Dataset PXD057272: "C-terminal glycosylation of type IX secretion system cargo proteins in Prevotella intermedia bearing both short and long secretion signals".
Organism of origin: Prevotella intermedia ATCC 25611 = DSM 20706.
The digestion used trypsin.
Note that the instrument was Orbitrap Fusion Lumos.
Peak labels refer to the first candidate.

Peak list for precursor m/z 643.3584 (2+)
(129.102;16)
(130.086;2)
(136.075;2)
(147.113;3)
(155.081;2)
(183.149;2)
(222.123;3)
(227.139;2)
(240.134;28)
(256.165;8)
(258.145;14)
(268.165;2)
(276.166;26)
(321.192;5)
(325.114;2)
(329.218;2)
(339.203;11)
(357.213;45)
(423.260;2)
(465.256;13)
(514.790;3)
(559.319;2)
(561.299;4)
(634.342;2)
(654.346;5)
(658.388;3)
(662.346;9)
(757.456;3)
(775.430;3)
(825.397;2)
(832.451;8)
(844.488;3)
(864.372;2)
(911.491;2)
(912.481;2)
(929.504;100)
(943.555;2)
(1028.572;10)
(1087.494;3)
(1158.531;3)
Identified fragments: y9 (929.504), b3 (357.213), b2-H2O (240.134), y2 (276.166), b2 (258.145), y9 2+ (465.256), b3-H2O (339.203), y10 (1028.572), y6 (662.346), y8 (832.451), y5 (561.299), y10 2+ (514.790), y7 (775.430), y9-NH3 (912.481), int PGI (268.165), int PG (155.081), a3 (329.218), y9-H2O (911.491)
Candidate: EKVPGITGIDTR, 99%
Calculated mass: 1284.7038 Da | Precursor mass error: -1.2 ppm | Explained intensity: 79% | Species: Prevotella intermedia | Residues the ladder does not order: E1-K2, G8-D10, T11-R12
Probably mixed in: KADFATDDYLK, 2+, precursor 643.82. Ions: y1 (147.113), y3 (423.260), y7 (825.397), b8 (864.372), y9 (1087.494), y10 (1158.531)